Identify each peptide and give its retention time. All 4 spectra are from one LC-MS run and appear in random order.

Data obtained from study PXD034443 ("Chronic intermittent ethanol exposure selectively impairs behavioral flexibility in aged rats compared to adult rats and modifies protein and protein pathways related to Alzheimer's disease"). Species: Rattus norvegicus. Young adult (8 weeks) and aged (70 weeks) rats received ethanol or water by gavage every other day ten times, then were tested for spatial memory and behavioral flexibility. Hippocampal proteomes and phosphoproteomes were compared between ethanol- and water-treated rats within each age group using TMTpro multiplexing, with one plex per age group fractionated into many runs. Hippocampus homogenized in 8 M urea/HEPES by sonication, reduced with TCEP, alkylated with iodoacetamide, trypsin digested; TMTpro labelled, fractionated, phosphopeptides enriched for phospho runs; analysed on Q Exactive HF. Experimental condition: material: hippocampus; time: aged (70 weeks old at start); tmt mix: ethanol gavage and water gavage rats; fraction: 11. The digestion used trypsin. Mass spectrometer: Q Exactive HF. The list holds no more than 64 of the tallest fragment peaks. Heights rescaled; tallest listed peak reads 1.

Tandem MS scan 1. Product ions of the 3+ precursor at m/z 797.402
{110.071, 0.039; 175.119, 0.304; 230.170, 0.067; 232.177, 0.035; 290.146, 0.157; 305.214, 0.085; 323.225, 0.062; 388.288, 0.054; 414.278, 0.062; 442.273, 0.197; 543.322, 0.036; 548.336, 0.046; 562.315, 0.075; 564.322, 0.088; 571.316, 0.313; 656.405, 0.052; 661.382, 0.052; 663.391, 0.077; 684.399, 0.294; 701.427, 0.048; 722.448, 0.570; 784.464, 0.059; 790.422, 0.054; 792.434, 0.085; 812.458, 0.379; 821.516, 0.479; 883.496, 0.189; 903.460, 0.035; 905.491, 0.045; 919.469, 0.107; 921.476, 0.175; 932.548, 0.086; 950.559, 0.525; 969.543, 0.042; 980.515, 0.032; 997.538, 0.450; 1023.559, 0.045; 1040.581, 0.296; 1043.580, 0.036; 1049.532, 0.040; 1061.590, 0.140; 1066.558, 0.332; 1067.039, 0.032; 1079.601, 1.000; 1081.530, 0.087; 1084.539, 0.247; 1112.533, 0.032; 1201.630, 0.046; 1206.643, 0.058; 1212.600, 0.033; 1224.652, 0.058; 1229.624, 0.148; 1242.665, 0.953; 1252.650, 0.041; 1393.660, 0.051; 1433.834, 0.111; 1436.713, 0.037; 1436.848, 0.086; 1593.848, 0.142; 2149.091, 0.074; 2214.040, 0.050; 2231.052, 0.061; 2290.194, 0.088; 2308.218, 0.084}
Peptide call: (+304.21)-HELQANC(+47.98)YEEVK(+304.21)DR 90%
Assignments:
110.071	immonium H
175.119	y(1)
290.146	y(2)
305.214	cleaved tag
414.278	a(1)
442.273	b(1)
543.322	a(2)
548.336	internal K(+304.21)D
571.316	b(2)
656.405	a(3)
684.399	b(3)
722.448	y(3)
784.464	a(4)
812.458	b(4)
821.516	y(4)
883.496	b(5)
932.548	y(5)-H2O
950.559	y(5)
969.543	a(6)
980.515	b(6)-NH3
997.538	b(6)
1061.590	y(6)-H2O
1079.601	y(6)
1224.652	y(7)-H2O
1242.665	y(7)
1393.660	y(8)
Eluted at 41.0 min

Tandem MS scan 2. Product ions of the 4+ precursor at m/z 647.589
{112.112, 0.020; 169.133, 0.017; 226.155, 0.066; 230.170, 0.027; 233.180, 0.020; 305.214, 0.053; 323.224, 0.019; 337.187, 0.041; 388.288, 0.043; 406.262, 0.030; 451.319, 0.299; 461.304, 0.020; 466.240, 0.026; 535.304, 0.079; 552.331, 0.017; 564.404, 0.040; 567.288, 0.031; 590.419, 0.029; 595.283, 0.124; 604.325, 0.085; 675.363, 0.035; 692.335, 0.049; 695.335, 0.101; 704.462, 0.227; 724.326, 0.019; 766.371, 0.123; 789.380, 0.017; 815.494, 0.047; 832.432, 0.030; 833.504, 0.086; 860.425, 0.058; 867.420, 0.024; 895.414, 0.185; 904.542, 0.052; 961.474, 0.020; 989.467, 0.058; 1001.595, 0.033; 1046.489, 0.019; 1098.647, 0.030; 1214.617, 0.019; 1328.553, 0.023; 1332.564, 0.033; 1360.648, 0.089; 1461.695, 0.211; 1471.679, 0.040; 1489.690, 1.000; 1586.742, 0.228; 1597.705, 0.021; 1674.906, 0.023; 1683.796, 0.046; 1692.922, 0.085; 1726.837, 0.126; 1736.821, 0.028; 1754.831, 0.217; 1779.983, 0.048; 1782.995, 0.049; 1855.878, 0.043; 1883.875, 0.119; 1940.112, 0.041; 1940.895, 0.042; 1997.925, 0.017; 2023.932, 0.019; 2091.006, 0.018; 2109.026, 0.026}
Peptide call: (+304.21)-TEC(+57.02)AEPPRDEPPAEGT(-18.01)LK(+304.21) 90%
Assignments:
305.214	cleaved tag
406.262	b(1)
451.319	y(1)
466.240	internal PPRD
535.304	b(2)
564.404	y(2)
595.283	internal PPRDE
692.335	internal PPRDEP
695.335	b(3)
704.462	y(4)
766.371	b(4)
815.494	y(5)-H2O
833.504	y(5)
867.420	a(5)
895.414	b(5)
904.542	y(6)
1001.595	y(7)
1098.647	y(8)
1360.648	b(9)
1461.695	a(10)
1471.679	b(10)-H2O
1489.690	b(10)
1586.742	b(11)
1674.906	y(13)-H2O
1683.796	b(12)
1692.922	y(13)
1726.837	a(13)
1736.821	b(13)-H2O
1754.831	b(13)
1855.878	a(14)
1883.875	b(14)
1940.895	b(15)
2023.932	b(16)
Eluted at 42.0 min

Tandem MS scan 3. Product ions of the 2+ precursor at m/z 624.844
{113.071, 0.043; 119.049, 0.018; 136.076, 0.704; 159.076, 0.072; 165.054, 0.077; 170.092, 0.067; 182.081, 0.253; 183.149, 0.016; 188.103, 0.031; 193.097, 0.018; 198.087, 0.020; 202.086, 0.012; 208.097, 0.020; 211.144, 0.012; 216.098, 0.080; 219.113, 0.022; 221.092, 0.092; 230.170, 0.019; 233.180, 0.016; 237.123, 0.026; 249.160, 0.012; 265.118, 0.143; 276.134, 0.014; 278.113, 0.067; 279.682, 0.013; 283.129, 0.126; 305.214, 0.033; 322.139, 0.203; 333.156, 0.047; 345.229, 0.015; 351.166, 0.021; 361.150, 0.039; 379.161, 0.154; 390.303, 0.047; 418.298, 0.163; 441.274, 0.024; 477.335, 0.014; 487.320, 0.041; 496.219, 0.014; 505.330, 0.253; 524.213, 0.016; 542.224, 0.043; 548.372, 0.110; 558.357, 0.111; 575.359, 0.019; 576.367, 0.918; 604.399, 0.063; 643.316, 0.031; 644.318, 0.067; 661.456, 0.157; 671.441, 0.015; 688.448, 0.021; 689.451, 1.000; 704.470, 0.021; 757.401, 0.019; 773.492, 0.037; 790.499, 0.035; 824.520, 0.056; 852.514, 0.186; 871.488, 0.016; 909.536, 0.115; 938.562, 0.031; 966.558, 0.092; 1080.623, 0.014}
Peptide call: (+304.21)-LSAIYGGTY 99%
Assignments:
136.076	immonium Y
159.076	internal SA
182.081	y(1)
193.097	internal YG-CO
198.087	internal GGT-H2O
216.098	internal GGT
221.092	internal YG
265.118	y(2)-H2O
278.113	internal YGG
283.129	y(2)
305.214	cleaved tag
322.139	y(3)-H2O
379.161	y(4)-H2O
390.303	a(1)
418.298	b(1)
477.335	a(2)
487.320	b(2)-H2O
505.330	b(2)
542.224	y(5)-H2O
548.372	a(3)
558.357	b(3)-H2O
576.367	b(3)
661.456	a(4)
671.441	b(4)-H2O
689.451	b(4)
824.520	a(5)
852.514	b(5)
909.536	b(6)
938.562	a(7)
966.558	b(7)
Eluted at 83.5 min

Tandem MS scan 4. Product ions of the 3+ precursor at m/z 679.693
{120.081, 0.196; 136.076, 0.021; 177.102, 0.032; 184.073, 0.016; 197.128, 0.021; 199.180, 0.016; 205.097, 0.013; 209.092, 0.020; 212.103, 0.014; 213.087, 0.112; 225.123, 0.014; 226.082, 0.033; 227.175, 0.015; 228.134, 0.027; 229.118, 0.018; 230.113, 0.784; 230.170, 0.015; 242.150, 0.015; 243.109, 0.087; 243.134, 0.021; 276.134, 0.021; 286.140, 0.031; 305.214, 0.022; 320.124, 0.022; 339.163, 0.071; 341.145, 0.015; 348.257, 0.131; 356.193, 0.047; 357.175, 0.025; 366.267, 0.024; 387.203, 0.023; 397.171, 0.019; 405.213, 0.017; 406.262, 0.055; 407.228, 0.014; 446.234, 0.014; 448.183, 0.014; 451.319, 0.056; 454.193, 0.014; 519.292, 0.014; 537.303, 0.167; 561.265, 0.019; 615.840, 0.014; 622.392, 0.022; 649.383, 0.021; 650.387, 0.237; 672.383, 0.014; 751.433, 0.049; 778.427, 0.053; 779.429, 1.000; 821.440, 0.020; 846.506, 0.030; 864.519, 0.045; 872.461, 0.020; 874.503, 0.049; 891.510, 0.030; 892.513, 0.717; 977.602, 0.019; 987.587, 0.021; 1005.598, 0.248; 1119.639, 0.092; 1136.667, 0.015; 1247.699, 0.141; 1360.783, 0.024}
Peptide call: (+304.21)-TMLELLNQLDGFQPN 99%
Assignments:
120.081	immonium F
177.102	internal GF-CO
199.180	internal LL-CO
205.097	internal GF
212.103	y(2)-H2O
213.087	y(2)-NH3
225.123	internal LE-H2O
227.175	internal LL
228.134	internal LN
229.118	internal LD
230.113	y(2)
242.150	internal QL
243.109	internal NQ
243.134	internal LE
276.134	internal FQ
286.140	internal LDG
305.214	cleaved tag
320.124	internal DGF
341.145	y(3)-NH3
356.193	internal LNQ
357.175	internal QLD
406.262	b(1)
448.183	internal DGFQ
519.292	b(2)-H2O
537.303	b(2)
622.392	a(3)
650.387	b(3)
751.433	a(4)
779.429	b(4)
864.519	a(5)
874.503	b(5)-H2O
892.513	b(5)
977.602	a(6)
987.587	b(6)-H2O
1005.598	b(6)
1119.639	b(7)
1247.699	b(8)
1360.783	b(9)
Eluted at 107.1 min